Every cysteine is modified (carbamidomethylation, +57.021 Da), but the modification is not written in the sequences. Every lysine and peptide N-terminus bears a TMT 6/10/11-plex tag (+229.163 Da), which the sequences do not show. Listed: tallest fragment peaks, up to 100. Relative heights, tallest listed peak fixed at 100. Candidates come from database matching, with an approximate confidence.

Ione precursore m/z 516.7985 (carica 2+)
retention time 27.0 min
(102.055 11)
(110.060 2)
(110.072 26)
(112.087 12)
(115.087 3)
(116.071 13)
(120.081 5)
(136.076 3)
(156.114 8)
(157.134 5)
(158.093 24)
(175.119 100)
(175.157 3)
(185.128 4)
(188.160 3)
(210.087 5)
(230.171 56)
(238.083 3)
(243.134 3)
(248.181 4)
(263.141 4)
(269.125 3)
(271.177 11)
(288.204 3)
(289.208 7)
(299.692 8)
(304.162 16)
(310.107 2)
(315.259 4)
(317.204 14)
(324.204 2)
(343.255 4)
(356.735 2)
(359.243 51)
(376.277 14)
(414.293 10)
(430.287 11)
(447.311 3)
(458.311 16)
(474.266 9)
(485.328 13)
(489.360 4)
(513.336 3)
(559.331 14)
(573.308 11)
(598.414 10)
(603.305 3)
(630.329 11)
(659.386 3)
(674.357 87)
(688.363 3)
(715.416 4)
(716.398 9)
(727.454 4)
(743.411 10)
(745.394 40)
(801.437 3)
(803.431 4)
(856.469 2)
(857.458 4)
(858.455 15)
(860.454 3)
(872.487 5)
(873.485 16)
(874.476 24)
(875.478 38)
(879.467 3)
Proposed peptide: SLEDALR (firm)
Mods: only the fixed ones
Elemental formula: C41[13C]4H78N11[15N]O15
Calculated monoisotopic mass: 1031.5814 Da
Matched intensity: 57%
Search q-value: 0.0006
From protein: MICOS complex subunit MIC60 (IMMT, Q16891)
Protein positions: 223-229
Taxon: Homo sapiens
Observed mass: 1031.582 Da
Explained peaks: imm E = 102.055, imm R-17 = 112.087, int. AL-28 = 157.134, y1-17 = 158.093, y1 = 175.119, int. AL = 185.128, tag ion = 230.171, int. LE = 243.134, y2-17 = 271.177, y2 = 288.204, a1 = 289.208, b1 = 317.204, y3 = 359.243, b2 = 430.287, y4 = 474.266, b3 = 559.331, y5 = 603.305, b4 = 674.357, y6 = 716.398, b5 = 745.394

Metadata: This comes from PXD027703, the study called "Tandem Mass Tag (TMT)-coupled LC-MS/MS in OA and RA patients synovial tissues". The sample comes from Homo sapiens. Sample details: run type: fraction series; material: synovial tissue; mixed groups: rheumatoid arthritis pools and osteoarthritis pools; extract: high pH reversed-phase peptide fraction. The digesting enzyme was trypsin. Instrument: Q Exactive (fragmentation by HCD).